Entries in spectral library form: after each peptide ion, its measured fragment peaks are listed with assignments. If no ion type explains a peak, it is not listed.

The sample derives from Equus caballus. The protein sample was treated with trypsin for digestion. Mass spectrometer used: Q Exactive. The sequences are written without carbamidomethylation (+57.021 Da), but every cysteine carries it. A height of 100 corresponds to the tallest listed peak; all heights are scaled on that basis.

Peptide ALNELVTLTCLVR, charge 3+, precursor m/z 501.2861
mass:102.0554 y:47 ann:imm(E)
mass:157.1337 y:76 ann:a(2)
mass:175.1190 y:51 ann:y(1)
mass:185.1283 y:23 ann:b(2)
mass:274.1872 y:20 ann:y(2)
mass:357.1765 y:38 ann:internal-LNE
mass:387.2722 y:30 ann:y(3)
mass:428.2140 y:27 ann:b(4)
mass:547.3024 y:65 ann:y(4)
mass:648.3495 y:100 ann:y(5)
mass:761.4319 y:26 ann:y(6)
mass:862.4855 y:32 ann:y(7)
Certainty: 99%